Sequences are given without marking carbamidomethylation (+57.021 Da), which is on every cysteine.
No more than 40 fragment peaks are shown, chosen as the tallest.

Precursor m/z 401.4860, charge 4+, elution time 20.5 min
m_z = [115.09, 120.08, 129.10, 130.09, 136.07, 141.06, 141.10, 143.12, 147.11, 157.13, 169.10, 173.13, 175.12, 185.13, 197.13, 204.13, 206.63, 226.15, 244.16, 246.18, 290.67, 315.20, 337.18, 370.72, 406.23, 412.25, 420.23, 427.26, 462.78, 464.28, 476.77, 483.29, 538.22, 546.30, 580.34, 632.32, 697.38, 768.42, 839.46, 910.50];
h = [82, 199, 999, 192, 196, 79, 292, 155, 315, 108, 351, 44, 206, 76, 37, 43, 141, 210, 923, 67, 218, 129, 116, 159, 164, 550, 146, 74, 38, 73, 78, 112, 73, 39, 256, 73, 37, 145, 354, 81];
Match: KPKEDVAALAPAPAPK
Assignment confidence: 0.99
Mods: none | Chemical formula: C73H123N19O21 | Monoisotopic mass: 1601.9141 Da | Error: +0.5 ppm | Share of listed intensity explained: 75% | Bond coverage: 11 of 15 | From protein: Elongation factor 1-gamma (PHATRDRAFT_26176, B7FUD3) | Residues: 227-242 | Order not shown by the fragments: K1-P2, K3-E4, D5-V6, P11-A12
Explained peaks: 129.10 y1-H2O, 130.09 y1-NH3, 141.10 int(AP-CO), 147.11 y1, 157.13 int(AL-CO), 169.10 int(AP), 185.13 int(AL), 206.63 y4²⁺, 226.15 b2, 244.16 y2, 290.67 y6²⁺, 315.20 y3, 337.18 int(APAP), 412.25 y4, 420.23 b8²⁺, 476.77 b9²⁺, 483.29 b4, 580.34 y6, 697.38 b6, 768.42 b7, 839.46 b8

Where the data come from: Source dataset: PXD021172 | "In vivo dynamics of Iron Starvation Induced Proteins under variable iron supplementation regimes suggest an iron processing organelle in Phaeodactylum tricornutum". The sample was prepared from Phaeodactylum tricornutum. Sample details: material: cells. The protease used was trypsin. Analysis was carried out on Q Exactive Plus.